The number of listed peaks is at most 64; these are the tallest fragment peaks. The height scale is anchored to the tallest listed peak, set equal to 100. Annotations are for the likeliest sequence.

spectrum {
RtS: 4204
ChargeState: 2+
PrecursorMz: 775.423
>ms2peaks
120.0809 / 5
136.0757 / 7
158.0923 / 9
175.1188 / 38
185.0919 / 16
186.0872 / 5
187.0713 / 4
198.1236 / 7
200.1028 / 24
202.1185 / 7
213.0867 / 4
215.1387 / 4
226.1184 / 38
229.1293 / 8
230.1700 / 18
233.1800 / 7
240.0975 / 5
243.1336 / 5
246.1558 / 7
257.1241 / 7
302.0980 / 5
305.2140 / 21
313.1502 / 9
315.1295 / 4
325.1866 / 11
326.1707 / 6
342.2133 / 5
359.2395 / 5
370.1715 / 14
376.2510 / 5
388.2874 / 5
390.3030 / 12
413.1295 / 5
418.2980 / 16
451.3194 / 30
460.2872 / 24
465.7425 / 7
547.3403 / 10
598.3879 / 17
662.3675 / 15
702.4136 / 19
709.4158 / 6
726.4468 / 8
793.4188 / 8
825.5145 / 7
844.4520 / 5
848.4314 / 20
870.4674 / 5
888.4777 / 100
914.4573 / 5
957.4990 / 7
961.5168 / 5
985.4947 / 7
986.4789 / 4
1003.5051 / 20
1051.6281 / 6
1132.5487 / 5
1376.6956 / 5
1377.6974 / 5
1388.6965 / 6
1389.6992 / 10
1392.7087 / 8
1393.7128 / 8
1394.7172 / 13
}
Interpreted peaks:
m/z 175.12: y1 +R
m/z 246.16: y2 +A
m/z 359.24: y3 +I
m/z 460.29: y4 +T
m/z 702.41: y6 +IE
m/z 888.48: y8 +GE
m/z 1003.51: y9 +N[+0.9840]
m/z 1132.55: y10 +E
m/z 418.30: b1 +[+304.2071]-L
m/z 547.34: b2 +E
m/z 662.37: b3 +N[+0.9840]
m/z 848.43: b5 +GE
m/z 961.52: b6 +I
m/z 158.09: y1-NH3
m/z 229.13: y2-NH3
m/z 342.21: y3-NH3
m/z 870.47: y8-H2O
m/z 985.49: y9-H2O
m/z 986.48: y9-NH3
m/z 390.30: a1
m/z 187.07: int(GE)
m/z 215.14: int(TI)
m/z 243.13: int(EI)
m/z 302.10: int(EN[+0.9840]G)
m/z 305.21: intact tag
Best candidate: [+304.2071]-LEN[+0.9840]GEIETIAR (high)
Modifications: a TMTpro tag on the N-terminus and deamidation on N3; Elemental formula: C60[13C]7H113N15[15N]2O24; Monoisotopic mass: 1548.8320 Da; Backbone bonds with an ion: 9 of 10

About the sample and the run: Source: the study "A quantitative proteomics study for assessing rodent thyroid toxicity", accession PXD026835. Sample source (organism): Rattus norvegicus. Conditions of this sample: strain: Wistar (RjHan:WI), male; material: liver; fraction: 2. The proteins had been digested by trypsin. Acquisition details: instrument Q Exactive HF, fragmentation HCD.